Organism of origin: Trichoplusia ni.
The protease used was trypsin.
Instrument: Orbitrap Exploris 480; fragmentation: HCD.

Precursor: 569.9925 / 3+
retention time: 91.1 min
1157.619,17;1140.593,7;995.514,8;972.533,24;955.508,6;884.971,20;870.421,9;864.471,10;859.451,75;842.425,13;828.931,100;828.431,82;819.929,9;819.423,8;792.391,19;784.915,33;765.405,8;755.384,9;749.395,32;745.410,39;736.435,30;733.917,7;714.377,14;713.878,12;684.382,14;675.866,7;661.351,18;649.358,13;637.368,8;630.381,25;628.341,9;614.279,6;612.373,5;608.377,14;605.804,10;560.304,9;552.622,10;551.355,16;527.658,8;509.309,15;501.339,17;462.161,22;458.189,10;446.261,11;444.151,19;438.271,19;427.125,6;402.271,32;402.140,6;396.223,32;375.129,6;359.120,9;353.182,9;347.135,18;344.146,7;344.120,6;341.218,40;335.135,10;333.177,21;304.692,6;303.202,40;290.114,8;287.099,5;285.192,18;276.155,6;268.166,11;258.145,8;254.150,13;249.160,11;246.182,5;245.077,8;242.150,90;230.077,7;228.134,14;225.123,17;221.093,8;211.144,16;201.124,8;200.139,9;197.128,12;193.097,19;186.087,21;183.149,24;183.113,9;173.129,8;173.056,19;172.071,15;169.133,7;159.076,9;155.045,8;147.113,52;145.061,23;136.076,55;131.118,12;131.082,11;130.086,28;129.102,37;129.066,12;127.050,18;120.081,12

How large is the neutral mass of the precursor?
M = (m/z − 1.00728) × 3 = 1706.956 Da.

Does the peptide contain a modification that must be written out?
Nope.

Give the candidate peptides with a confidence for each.
IQVPLGQLNDEVVGVK (confidence 0.99)

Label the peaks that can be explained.
242.15 b2; 859.45 y8; 147.11 y1; 341.22 b3; 303.20 y3; 745.41 y7; 129.10 y1-H2O; 396.22 int PLGQ; 402.27 y4; 736.44 b7; 130.09 y1-NH3; 630.38 y6; 972.53 y9; 438.27 b4; 285.19 y3-H2O; 1157.62 y11; 225.12 b2-NH3; 501.34 y5; 551.36 b5; 509.31 int PLGQL; 608.38 b6; 684.38 y13 2+; 842.43 y8-NH3; 268.17 int PLG; 458.19 int NDEV; 359.12 int NDE; 344.15 int DEV; 675.87 y13-NH3 2+; 733.92 y14 2+; 1140.59 y11-NH3; 955.51 y9-NH3; 246.18 y2; 612.37 y6-H2O

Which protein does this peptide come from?
Conserved oligomeric Golgi complex subunit 2 (LOC113498660, A0A7E5W2Q7), residues 90 to 105.

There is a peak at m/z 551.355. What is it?
m/z 551.355 corresponds to b5, i.e. the first 5 residues (IQVPL), charge 1+.

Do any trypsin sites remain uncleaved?
No missed cleavages.

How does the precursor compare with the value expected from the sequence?
Error -0.6 ppm vs. calculated m/z 569.9928.